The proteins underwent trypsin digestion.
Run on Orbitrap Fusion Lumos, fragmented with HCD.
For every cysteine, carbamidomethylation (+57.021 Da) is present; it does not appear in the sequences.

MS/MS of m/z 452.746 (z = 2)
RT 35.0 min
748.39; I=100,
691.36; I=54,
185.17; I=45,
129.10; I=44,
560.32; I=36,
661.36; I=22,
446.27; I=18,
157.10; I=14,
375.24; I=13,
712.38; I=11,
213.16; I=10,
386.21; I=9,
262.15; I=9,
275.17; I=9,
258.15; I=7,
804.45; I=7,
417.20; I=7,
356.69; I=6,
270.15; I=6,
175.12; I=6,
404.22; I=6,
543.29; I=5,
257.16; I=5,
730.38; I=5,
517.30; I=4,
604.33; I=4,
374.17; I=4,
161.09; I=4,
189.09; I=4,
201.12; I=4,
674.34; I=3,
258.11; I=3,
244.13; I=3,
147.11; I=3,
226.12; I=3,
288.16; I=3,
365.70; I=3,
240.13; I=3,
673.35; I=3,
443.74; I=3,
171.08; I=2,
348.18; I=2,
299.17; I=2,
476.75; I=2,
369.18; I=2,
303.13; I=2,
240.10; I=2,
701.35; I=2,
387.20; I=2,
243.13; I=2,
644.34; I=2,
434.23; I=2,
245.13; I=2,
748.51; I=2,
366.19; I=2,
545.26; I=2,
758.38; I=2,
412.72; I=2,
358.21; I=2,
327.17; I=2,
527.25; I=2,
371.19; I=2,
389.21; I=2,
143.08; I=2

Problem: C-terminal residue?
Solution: Arginine (R)

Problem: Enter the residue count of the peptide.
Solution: 9 residues in total.

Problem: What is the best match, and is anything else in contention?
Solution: GVSTNALSR (near certain)

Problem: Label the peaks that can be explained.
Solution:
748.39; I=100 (y7),
691.36; I=54 (?),
185.17; I=45 (?),
129.10; I=44 (a2),
560.32; I=36 (y5),
661.36; I=22 (y6),
446.27; I=18 (y4),
157.10; I=14 (b2),
375.24; I=13 (y3),
712.38; I=11 (?),
213.16; I=10 (?),
386.21; I=9 (int. NALS),
262.15; I=9 (y2),
275.17; I=9 (?),
258.15; I=7 (?),
804.45; I=7 (?),
417.20; I=7 (?),
356.69; I=6 (?),
270.15; I=6 (int. VST-H2O),
175.12; I=6 (y1),
404.22; I=6 (?),
543.29; I=5 (y5-NH3),
257.16; I=5 (?),
730.38; I=5 (?),
517.30; I=4 (?),
604.33; I=4 (?),
374.17; I=4 (int. STNA),
161.09; I=4 (int. ST-CO),
189.09; I=4 (int. ST),
201.12; I=4 (int. LS),
674.34; I=3 (?),
258.11; I=3 (?),
244.13; I=3 (b3),
147.11; I=3 (?),
226.12; I=3 (b3-H2O),
288.16; I=3 (int. VST),
365.70; I=3 (y7-H2O++),
240.13; I=3 (?),
673.35; I=3 (?),
443.74; I=3 (precursor-H2O++),
171.08; I=2 (int. ST-H2O),
348.18; I=2 (?),
299.17; I=2 (int. NAL),
476.75; I=2 (?),
369.18; I=2 (?),
303.13; I=2 (int. STN),
240.10; I=2 (?),
701.35; I=2 (?),
387.20; I=2 (?),
243.13; I=2 (?),
644.34; I=2 (?),
434.23; I=2 (?),
245.13; I=2 (y2-NH3),
748.51; I=2 (?),
366.19; I=2 (?),
545.26; I=2 (?),
758.38; I=2 (?),
412.72; I=2 (?),
358.21; I=2 (y3-NH3),
327.17; I=2 (b4-H2O),
527.25; I=2 (?),
371.19; I=2 (?),
389.21; I=2 (?),
143.08; I=2 (?)
Further peaks fit a co-eluting peptide: VISSIEQK, 2+, precursor 452.26. Ions: y1 147.11, b2 213.16, y2 275.17, y3 404.22, y4 517.30, y5 604.33, y6 691.36, y7 804.45